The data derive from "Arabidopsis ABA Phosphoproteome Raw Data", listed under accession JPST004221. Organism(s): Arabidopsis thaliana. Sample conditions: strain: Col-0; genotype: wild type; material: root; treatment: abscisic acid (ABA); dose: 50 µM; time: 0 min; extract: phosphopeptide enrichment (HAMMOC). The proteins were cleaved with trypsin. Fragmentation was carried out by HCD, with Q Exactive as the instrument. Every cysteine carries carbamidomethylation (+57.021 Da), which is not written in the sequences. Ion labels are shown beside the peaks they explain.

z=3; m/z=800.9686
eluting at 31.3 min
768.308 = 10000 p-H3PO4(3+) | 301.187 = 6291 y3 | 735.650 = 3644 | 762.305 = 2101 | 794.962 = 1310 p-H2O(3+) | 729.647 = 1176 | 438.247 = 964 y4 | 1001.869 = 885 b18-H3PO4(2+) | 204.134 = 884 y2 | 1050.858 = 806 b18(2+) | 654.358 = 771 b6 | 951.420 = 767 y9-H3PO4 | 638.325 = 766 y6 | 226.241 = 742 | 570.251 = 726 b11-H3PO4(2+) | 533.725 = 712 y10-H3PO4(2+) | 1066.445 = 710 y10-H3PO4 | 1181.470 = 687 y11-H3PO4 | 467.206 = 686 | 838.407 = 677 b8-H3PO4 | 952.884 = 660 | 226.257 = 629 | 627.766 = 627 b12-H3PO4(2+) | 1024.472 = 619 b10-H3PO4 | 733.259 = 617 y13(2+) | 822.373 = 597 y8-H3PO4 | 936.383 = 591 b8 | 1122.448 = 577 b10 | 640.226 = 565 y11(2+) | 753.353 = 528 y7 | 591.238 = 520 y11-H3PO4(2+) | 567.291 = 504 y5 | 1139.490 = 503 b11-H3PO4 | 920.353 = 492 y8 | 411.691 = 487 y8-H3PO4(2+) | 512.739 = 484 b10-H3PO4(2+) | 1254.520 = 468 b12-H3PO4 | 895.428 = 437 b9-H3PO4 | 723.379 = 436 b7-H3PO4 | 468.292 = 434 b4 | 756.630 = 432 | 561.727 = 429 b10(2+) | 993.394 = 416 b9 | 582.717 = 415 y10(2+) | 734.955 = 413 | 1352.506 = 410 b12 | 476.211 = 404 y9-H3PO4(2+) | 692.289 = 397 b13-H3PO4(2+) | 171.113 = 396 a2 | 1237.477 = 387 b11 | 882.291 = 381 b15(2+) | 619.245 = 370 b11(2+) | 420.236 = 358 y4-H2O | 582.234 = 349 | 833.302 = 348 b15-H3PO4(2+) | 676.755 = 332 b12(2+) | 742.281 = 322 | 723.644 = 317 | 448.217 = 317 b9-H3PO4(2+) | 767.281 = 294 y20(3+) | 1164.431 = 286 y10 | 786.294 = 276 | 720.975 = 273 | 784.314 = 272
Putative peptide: TPLRADS[Phospho]DGEDDES[Phospho]DAEHPGK
How sure: very likely
Other contenders: T[Phospho]PLRADSDGEDDES[Phospho]DAEHPGK (long shot)
Same sequence; the site is what is uncertain.
PTMs: phosphorylation on S7 and phosphorylation on S14 | Error: +2.0 ppm | Backbone bonds with an ion: 15 of 20 | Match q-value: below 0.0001 | Precursor neutral mass: 2399.884 Da | Residues whose order the peaks leave open: P2-R4, A5-D6, S7-D8, G20-K21